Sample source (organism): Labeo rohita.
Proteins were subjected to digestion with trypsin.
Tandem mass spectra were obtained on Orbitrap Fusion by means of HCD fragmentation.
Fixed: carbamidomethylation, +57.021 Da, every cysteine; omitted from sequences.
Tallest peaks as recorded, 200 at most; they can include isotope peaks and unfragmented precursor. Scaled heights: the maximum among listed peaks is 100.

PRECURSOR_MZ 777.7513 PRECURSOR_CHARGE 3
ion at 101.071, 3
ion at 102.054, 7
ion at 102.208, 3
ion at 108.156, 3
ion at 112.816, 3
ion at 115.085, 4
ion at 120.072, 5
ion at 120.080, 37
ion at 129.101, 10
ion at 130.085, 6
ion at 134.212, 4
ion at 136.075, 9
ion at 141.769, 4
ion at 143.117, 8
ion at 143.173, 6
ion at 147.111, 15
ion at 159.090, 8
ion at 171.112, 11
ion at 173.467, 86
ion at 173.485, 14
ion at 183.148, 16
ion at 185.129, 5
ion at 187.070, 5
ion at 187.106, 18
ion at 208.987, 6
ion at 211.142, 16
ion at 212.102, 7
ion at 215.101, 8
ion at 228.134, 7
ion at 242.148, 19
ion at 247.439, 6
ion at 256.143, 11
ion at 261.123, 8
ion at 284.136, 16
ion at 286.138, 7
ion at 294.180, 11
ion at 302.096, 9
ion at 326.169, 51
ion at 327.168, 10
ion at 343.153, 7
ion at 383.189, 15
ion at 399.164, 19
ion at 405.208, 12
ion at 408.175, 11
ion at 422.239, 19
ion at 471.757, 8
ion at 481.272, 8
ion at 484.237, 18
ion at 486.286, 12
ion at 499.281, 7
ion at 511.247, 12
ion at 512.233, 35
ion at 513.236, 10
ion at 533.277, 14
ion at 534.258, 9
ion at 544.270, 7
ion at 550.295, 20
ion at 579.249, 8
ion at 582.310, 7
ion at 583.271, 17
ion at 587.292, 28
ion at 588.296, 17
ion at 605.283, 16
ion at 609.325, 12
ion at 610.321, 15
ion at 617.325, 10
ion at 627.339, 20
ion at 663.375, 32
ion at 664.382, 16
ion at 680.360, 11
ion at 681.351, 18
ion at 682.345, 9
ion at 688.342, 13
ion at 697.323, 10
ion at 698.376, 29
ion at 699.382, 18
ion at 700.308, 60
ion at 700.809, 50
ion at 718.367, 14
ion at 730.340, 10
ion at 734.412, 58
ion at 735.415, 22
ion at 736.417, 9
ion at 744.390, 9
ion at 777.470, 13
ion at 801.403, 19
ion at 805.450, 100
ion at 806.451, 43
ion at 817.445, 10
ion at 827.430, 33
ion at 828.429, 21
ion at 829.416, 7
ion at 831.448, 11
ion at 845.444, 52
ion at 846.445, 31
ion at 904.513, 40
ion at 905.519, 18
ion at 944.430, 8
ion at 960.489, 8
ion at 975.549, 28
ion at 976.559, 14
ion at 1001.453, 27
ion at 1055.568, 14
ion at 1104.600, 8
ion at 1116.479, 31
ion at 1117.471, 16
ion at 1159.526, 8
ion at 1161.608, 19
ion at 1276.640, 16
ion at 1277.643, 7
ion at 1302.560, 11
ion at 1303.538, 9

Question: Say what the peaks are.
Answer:
a1: 101.07
immonium E: 102.05
immonium F: 120.08
y1-H2O: 129.10
y1-NH3: 130.09
internal VA-CO: 143.12
y1: 147.11
internal VA: 171.11
internal PL-CO: 183.15
internal GE: 187.07
internal PL: 211.14
b2-H2O: 212.10
internal GVA: 228.13
internal LQ: 242.15
internal LDG: 286.14
y2: 294.18
internal DGE: 302.10
b3-NH3: 326.17
internal PLDG: 383.19
y3-NH3: 405.21
y3: 422.24
b5-NH3: 511.25
internal PLDGE: 512.23
internal PLDGE+i: 513.24
y4-NH3: 533.28
y4: 550.30
internal PLDGEA: 583.27
b6-H2O: 609.33
b6-NH3: 610.32
b6: 627.34
y5: 663.38
y5+i: 664.38
b7-H2O: 680.36
b7-NH3: 681.35
b7: 698.38
b7+i: 699.38
y6: 734.41
y6+i: 735.42
y6+2i: 736.42
y7: 805.45
y7+i: 806.45
a8: 817.45
b8-H2O: 827.43
b8-H2O+i: 828.43
b8: 845.44
b8+i: 846.45
y8: 904.51
y8+i: 905.52
y9: 975.55
y9+i: 976.56
b10: 1055.57
y10: 1104.60
y11: 1161.61
y12: 1276.64
y12+i: 1277.64

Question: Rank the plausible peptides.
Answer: QTLQGVAFPLDGEAVAALQQFK
Assignment confidence: 0.99

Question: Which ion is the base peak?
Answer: The signal at m/z 805.450 is annotated y7: the last 7 residues (AALQQFK), charge 1+.

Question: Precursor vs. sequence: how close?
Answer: That is an error of +2.2 ppm, since the calculated m/z is 777.7496.

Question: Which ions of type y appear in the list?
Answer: y1, y2, y3, y4, y5, y6, y7, y8, y9, y10, y11 and y12.